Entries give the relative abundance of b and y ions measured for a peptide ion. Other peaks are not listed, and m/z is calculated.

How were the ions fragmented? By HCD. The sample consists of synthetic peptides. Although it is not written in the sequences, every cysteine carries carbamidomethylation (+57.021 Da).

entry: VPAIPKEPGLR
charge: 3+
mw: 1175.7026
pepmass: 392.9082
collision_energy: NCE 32
MZ: [442.28, 796.47, 398.74, 221.64, 571.32, 345.22, 175.12, 539.32, 699.41, 455.28, 268.17, 197.13, 350.21, 490.80, 288.20, 909.55, 980.59]
ab: [9999, 8954, 5141, 2893, 2411, 1983, 1495, 1472, 1090, 744, 704, 548, 543, 478, 196, 160, 149]
annotation: ["y4", "y7", "y7^2", "y4^2", "y5", "y3", "y1", "y10^2", "y6", "y8^2", "b3", "b2", "y6^2", "y9^2", "y2", "y8", "y9"]

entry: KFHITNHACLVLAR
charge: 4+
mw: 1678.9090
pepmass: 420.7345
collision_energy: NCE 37
MZ: [359.24, 175.12, 246.16, 458.31, 475.25, 439.74, 731.42, 571.39, 802.46, 413.23, 555.27, 470.26, 317.17, 741.40, 627.36, 276.17, 949.50, 207.12]
ab: [9999, 6186, 3591, 3383, 1466, 1333, 1310, 1279, 1051, 994, 673, 522, 329, 315, 177, 148, 135, 111]
annotation: ["y3", "y1", "y2", "y4", "b8^2", "b7^2", "y6", "y5", "y7", "b3", "b9^2", "y8^2", "b8^3", "b6", "b5", "b2", "b8", "b3^2"]

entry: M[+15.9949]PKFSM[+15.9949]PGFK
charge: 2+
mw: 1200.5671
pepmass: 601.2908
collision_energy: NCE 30
MZ: [829.39, 448.26, 147.11, 479.25, 527.77, 682.32, 957.49, 294.18, 454.70, 1054.54, 245.10, 754.33, 373.19, 908.40, 351.20, 607.29, 595.29, 377.67, 520.26]
ab: [9999, 7123, 6078, 5673, 5454, 3740, 3618, 2495, 2143, 1990, 1986, 1514, 1227, 717, 565, 535, 467, 417, 359]
annotation: ["y7", "y4", "y1", "y8^2", "y9^2", "y6", "y8", "y2", "b8^2", "y9", "b2", "b6", "b3", "b8", "y3", "b5", "y5", "b6^2", "b4"]

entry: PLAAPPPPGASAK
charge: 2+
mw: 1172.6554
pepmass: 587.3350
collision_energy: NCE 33
MZ: [821.45, 282.18, 724.40, 211.14, 627.35, 353.22, 147.11, 411.23, 963.53, 305.18, 892.49, 450.27, 530.29, 362.70]
ab: [9999, 7875, 4689, 4187, 3838, 3300, 2365, 2243, 1234, 1217, 1056, 826, 768, 642]
annotation: ["y9", "b3", "y8", "b2", "y7", "b4", "y1", "y9^2", "y11", "y3", "y10", "b5", "y6", "y8^2"]

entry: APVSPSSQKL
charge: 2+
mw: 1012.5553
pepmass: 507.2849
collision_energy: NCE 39
MZ: [659.37, 169.10, 746.40, 260.20, 845.47, 475.29, 355.20, 562.32, 268.17, 330.19, 471.77, 388.26, 132.10, 942.53, 373.71, 754.37, 539.28]
ab: [9999, 7699, 7558, 2844, 1752, 1444, 1428, 1339, 1077, 762, 742, 654, 528, 476, 181, 145, 136]
annotation: ["y6", "b2", "y7", "y2", "y8", "y4", "b4", "y5", "b3", "y6^2", "y9^2", "y3", "y1", "y9", "y7^2", "b8", "b6"]

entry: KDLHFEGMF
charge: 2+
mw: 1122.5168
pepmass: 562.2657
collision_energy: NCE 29
MZ: [166.09, 479.73, 414.21, 958.45, 494.27, 827.40, 297.13, 770.38, 641.34, 357.21, 767.32, 630.26, 385.70, 354.15, 483.19, 244.13, 995.43, 880.40, 321.17]
ab: [9999, 6572, 4836, 3708, 2983, 2666, 1626, 1385, 1306, 830, 777, 670, 647, 585, 527, 462, 430, 250, 165]
annotation: ["y1", "b8^2", "b7^2", "b8", "b4", "b7", "y2", "b6", "b5", "b3", "y6", "y5", "b6^2", "y3", "y4", "b2", "y8", "y7", "b5^2"]

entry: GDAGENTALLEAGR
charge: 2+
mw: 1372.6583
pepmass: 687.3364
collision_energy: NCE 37
MZ: [729.43, 658.39, 944.52, 545.30, 303.18, 830.47, 432.22, 1130.58, 244.09, 1073.56, 175.12, 232.14, 301.11, 173.06, 430.16, 1201.62, 645.25, 716.28]
ab: [9999, 9203, 9057, 8993, 6967, 6596, 6406, 3210, 2710, 2213, 2135, 2004, 1998, 1636, 712, 412, 163, 102]
annotation: ["y7", "y6", "y9", "y5", "y3", "y8", "y4", "y11", "b3", "y10", "y1", "y2", "b4", "b2", "b5", "y12", "b7", "b8"]

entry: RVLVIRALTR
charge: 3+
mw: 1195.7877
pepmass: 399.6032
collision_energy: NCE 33
MZ: [520.85, 468.33, 369.26, 460.29, 471.32, 175.12, 389.25, 511.85, 461.32, 276.17, 581.41, 414.77, 256.18, 404.78, 365.24, 308.70]
ab: [9999, 8842, 8134, 7973, 6645, 6332, 2376, 2323, 1795, 1793, 1778, 1333, 1300, 1254, 713, 376]
annotation: ["y9^2", "b4", "b3", "y4", "y8^2", "y1", "y3", "b9^2", "b8^2", "y2", "b5", "y7^2", "b2", "b7^2", "y6^2", "y5^2"]

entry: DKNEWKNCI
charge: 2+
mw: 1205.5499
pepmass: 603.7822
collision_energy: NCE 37
MZ: [534.27, 292.13, 244.13, 720.35, 358.17, 406.18, 487.21, 963.44, 673.29, 801.39, 849.39, 132.10, 546.27, 458.22, 915.43]
ab: [9999, 8485, 8188, 5790, 5649, 4118, 3076, 2893, 2668, 2505, 2031, 1911, 1647, 1623, 726]
annotation: ["y4", "y2", "b2", "y5", "b3", "y3", "b4", "y7", "b5", "b6", "y6", "y1", "y8^2", "b7^2", "b7"]

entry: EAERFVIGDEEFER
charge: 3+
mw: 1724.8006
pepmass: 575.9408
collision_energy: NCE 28
MZ: [881.36, 732.37, 580.27, 451.23, 709.32, 994.45, 824.34, 175.12, 845.45, 763.37, 633.30, 497.73, 304.16, 366.69, 798.89, 1017.50, 902.47, 698.85, 317.15, 201.09, 412.67, 441.19, 486.23, 226.12, 355.16, 1146.54, 423.23, 1275.59, 1093.52, 509.25, 451.74, 1240.58]
ab: [9999, 4594, 3562, 3481, 2893, 2602, 2125, 1355, 1209, 1149, 1120, 1107, 908, 621, 479, 361, 359, 327, 290, 231, 225, 220, 213, 206, 202, 128, 111, 61, 50, 43, 37, 29]
annotation: ["y7", "b6", "y4", "y3", "y5", "y8", "y6", "y1", "b7", "y12^2", "b5", "y8^2", "y2", "b6^2", "y13^2", "b9", "b8", "y11^2", "b5^2", "b2", "y6^2", "y7^2", "b4", "y3^2", "y5^2", "b10", "b7^2", "b11", "y9", "b9^2", "b8^2", "y10"]